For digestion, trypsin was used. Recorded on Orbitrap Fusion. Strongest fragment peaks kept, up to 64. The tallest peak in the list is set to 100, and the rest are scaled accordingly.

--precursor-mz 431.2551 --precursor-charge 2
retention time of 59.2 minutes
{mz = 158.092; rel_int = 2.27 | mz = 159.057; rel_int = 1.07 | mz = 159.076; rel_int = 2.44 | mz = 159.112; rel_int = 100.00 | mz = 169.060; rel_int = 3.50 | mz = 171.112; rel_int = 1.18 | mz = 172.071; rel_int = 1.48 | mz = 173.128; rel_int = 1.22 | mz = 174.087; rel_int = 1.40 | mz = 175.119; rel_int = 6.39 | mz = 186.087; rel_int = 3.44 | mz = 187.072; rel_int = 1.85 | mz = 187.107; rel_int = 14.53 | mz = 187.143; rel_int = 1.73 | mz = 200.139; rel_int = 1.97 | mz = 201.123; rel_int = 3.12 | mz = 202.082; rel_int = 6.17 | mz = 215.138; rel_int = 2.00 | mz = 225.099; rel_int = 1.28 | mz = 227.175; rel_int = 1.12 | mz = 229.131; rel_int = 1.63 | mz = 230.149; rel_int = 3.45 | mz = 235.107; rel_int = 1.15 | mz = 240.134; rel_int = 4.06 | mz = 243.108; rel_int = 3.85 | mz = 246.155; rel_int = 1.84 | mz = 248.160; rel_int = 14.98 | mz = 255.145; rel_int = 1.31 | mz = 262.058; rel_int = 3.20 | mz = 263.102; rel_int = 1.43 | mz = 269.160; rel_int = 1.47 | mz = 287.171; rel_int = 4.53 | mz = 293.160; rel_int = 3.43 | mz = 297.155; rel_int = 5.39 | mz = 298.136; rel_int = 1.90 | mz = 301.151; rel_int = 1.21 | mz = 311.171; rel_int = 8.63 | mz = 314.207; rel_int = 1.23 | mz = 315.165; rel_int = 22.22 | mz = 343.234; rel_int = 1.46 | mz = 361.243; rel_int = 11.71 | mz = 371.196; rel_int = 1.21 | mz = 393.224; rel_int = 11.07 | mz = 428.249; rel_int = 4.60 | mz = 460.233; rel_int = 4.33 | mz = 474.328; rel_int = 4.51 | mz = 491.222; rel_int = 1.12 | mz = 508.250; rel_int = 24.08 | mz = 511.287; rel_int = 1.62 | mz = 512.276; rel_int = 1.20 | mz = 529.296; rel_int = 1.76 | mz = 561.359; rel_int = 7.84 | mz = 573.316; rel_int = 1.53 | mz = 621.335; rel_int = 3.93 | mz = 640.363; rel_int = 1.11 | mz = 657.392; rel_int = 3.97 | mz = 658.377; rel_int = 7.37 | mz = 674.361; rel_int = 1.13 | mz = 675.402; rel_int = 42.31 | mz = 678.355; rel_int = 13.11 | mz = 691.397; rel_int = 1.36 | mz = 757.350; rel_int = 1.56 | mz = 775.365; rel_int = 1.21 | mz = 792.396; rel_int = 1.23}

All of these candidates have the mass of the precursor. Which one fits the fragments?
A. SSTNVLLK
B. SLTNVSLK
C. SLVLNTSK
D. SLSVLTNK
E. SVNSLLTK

The answer is E. Matched b and y ions stand at 0 for A, 1 for B, 1 for C, 1 for D and 7 for E.

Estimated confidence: firm
What each peak is:
248.160	y2 +TK
361.243	y3 +L
474.328	y4 +L
561.359	y5 +S
675.402	y6 +N
187.107	b2 +SV
301.151	b3 +N
230.149	y2-18
343.234	y3-18
657.392	y6-18
658.377	y6-17
159.112	a2
173.128	int. SL-28
174.087	int. NS-28
187.143	int. LT-28
201.123	int. SL
202.082	int. NS
215.138	int. LT
227.175	int. LL
297.155	int. NSL-18
314.207	int. SLL
315.165	int. NSL
428.249	int. NSLL
Further peaks fit a co-eluting peptide: ANGIDFAR (2+, m/z 432.22): y1 175.119, b2 186.087, b3 243.108, y2 246.155, y3 393.224, y4 508.250, y5 621.335, y6 678.355, y7 792.396